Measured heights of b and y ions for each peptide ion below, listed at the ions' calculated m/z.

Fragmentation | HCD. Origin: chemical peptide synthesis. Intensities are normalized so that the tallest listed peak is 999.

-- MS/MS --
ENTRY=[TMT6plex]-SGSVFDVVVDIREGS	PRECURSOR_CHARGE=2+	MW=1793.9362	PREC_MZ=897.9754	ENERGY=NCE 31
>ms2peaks
• 317.202 | 60 b1
• 374.224 | 30 b2
• 448.215 | 40 y4
• 461.256 | 100 b3
• 560.324 | 100 b4
• 561.299 | 999 y5
• 676.326 | 40 y6
• 707.393 | 50 b5
• 752.422 | 40 b12(2+)
• 775.394 | 30 y7
• 816.943 | 30 b13(2+)
• 822.419 | 250 b6
• 845.454 | 20 b14(2+)
• 874.463 | 30 y8
• 921.488 | 100 b7
• 973.531 | 130 y9
• 1020.556 | 70 b8
• 1088.558 | 20 y10
• 1119.625 | 30 b9
• 1234.652 | 250 b10

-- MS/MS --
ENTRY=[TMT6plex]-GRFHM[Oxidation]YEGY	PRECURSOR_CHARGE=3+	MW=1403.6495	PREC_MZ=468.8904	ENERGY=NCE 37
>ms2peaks
• 182.081 | 689 y1
• 222.150 | 50 b2(2+)
• 239.103 | 220 y2
• 287.192 | 10 b1
• 295.684 | 30 b3(2+)
• 364.214 | 999 b4(2+)
• 437.731 | 440 b5(2+)
• 443.293 | 50 b2
• 519.263 | 110 b6(2+)
• 583.784 | 170 b7(2+)
• 590.361 | 50 b3
• 612.295 | 60 b8(2+)
• 727.420 | 70 b4

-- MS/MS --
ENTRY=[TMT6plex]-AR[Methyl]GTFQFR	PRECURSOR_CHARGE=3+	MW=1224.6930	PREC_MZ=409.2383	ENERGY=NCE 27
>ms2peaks
• 175.119 | 500 y1
• 236.166 | 150 b2(2+)
• 264.676 | 150 b3(2+)
• 299.161 | 60 y4(2+)
• 301.207 | 110 b1
• 315.200 | 60 b4(2+)
• 322.187 | 999 y2
• 378.195 | 30 y6(2+)
• 388.734 | 320 b5(2+)
• 450.246 | 270 y3
• 452.764 | 999 b6(2+)
• 526.298 | 410 b7(2+)
• 597.314 | 210 y4
• 698.362 | 60 y5
• 755.383 | 100 y6
• 904.520 | 50 b6

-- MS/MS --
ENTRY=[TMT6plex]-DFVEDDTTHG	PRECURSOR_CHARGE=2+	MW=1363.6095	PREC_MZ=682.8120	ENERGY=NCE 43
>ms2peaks
• 213.098 | 929 y2
• 314.146 | 120 y3
• 345.197 | 999 b1
• 415.194 | 30 y4
• 492.266 | 480 b2
• 530.221 | 30 y5
• 591.334 | 280 b3
• 645.247 | 20 y6
• 720.377 | 170 b4
• 835.404 | 250 b5
• 950.430 | 330 b6
• 1051.478 | 60 b7
• 1152.526 | 20 b8

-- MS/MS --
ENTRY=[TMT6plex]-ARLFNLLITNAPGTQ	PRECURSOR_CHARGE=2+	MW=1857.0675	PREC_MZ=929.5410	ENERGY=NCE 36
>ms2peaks
• 147.076 | 410 y1
• 248.124 | 270 y2
• 301.207 | 60 b1
• 305.146 | 80 y3
• 402.198 | 999 y4
• 473.235 | 130 y5
• 529.340 | 320 b7(2+)
• 585.882 | 220 b8(2+)
• 636.406 | 170 b9(2+)
• 693.427 | 490 b10(2+)
• 728.945 | 150 b11(2+)
• 831.504 | 70 b5
• 856.506 | 50 b14(2+)
• 944.588 | 90 b6
• 1057.672 | 150 b7
• 1170.756 | 110 b8
• 1271.804 | 60 b9
• 1385.847 | 130 b10
• 1456.884 | 100 b11

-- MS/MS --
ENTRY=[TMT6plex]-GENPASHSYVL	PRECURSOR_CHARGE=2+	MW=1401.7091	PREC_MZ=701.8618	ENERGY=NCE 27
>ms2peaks
• 231.170 | 20 y2
• 416.234 | 10 b2
• 461.733 | 150 b7(2+)
• 505.249 | 450 b8(2+)
• 530.277 | 30 b3
• 586.780 | 599 b9(2+)
• 618.325 | 40 y5
• 636.315 | 999 b10(2+)
• 698.367 | 50 b5
• 705.357 | 20 y6
• 785.399 | 70 b6
• 922.458 | 20 b7